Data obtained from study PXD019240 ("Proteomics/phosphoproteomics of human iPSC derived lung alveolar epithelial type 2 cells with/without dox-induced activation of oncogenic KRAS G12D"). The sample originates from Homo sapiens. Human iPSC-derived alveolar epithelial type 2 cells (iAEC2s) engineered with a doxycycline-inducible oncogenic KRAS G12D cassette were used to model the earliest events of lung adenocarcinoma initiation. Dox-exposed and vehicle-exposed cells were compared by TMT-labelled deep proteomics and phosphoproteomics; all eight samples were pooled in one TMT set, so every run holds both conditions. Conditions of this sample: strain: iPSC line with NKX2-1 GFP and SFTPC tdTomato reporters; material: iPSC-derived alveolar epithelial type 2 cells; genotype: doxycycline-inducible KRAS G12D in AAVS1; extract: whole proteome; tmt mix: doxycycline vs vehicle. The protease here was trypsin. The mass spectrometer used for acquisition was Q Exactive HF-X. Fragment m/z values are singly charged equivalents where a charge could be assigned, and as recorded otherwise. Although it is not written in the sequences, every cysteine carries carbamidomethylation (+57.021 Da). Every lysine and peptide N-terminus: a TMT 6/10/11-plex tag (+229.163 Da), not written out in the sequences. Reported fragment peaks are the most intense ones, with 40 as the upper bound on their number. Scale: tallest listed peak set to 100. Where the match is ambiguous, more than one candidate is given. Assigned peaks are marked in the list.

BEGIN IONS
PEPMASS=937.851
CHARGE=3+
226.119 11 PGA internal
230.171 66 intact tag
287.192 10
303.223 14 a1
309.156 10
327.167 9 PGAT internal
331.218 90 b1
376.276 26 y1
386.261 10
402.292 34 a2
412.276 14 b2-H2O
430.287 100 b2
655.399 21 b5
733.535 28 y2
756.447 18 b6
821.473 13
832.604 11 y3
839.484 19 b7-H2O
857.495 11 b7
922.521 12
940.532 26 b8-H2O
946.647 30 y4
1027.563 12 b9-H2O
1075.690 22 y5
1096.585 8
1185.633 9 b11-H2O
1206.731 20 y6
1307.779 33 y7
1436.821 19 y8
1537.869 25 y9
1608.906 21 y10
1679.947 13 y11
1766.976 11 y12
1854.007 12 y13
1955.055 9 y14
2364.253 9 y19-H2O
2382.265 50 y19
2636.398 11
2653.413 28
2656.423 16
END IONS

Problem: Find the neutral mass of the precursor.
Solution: 2810.531 Da. Working: subtract the proton mass 1.00728 from the m/z, then multiply by 3.

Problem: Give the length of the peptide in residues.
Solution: The peptide has 21 residues.

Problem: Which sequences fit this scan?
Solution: TVPGATTTSSAATETMENVKK (prob. 0.99)

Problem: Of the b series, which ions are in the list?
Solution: b1, b2, b5, b6 and b7.

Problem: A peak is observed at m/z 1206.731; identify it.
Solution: At m/z 1206.731: y6, corresponding to the last 6 residues (MENVKK), charge 1+.